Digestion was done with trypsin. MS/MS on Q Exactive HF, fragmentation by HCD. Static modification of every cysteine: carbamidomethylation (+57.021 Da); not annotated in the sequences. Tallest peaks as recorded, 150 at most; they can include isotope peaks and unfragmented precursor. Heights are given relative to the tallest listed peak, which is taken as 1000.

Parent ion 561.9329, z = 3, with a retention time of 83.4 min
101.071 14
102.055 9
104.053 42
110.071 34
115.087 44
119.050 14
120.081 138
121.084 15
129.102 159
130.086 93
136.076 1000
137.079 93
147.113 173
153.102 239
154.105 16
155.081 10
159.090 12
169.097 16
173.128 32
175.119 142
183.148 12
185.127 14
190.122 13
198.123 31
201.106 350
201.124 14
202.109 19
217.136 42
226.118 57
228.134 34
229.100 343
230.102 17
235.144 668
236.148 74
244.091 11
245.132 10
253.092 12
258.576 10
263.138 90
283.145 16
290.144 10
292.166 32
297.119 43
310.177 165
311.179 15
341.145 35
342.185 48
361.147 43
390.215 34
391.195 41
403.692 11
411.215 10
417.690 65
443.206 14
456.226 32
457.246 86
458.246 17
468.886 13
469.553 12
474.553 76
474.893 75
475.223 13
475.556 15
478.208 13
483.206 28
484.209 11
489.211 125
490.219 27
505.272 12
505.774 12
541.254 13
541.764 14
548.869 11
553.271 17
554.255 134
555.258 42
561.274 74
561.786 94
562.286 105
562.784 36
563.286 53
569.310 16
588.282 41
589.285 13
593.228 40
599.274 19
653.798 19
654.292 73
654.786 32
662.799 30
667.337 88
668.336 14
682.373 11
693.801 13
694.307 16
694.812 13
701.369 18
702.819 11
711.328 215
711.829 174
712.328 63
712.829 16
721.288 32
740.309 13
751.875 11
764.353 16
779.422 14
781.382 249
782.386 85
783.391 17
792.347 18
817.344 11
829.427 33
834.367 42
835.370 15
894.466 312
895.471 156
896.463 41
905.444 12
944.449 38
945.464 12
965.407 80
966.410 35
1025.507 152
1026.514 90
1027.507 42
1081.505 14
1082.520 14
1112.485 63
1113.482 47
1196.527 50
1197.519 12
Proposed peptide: YVPQDHDQLMFYK
Certainty: high, 99%
PTMs: none; Calculated mass: 1682.7763 Da; Mass error: +0.4 ppm; Explained intensity: 50%; Bonds covered: 11 of 12; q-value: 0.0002; Precursor neutral mass: 1682.777 Da; Stretches of unproven order: Y1-V2
Explained peaks: immonium Q = 101.071; immonium M = 104.053; immonium H = 110.071; immonium F = 120.081; immonium F M+1 = 121.084; y1-H2O = 129.102; y1-NH3 = 130.086; immonium Y = 136.076; immonium Y M+1 = 137.079; y1 = 147.113; int(PQ-CO) = 198.123; int(PQ) = 226.118; a2 = 235.144; a2 M+1 = 236.148; int(QD) = 244.091; b2-H2O = 245.132; int(DH) = 253.092; b2 = 263.138; y2-H2O = 292.166; y2 = 310.177; y2 M+1 = 311.179; int(PQD) = 341.145; b3-H2O = 342.185; y3 = 457.246; y3 M+1 = 458.246; y11 3+ = 474.553; b8-H2O 2+ = 483.206; y8 2+ = 541.254; int(LMFY) = 555.258; y4 = 588.282; y4 M+1 = 589.285; int(PQDHD) = 593.228; y10-H2O 2+ = 653.798; y10-NH3 2+ = 654.292; y10 2+ = 662.799; y5 = 701.369; y11-NH3 2+ = 702.819; y11 2+ = 711.328; y11 2+ M+1 = 711.829; y11 2+ M+2 = 712.328; y11 2+ M+3 = 712.829; int(PQDHDQ) = 721.288; y6 = 829.427; y7 = 944.449; b8-H2O = 965.407; b8-H2O M+1 = 966.410; y8 = 1081.505; y9 = 1196.527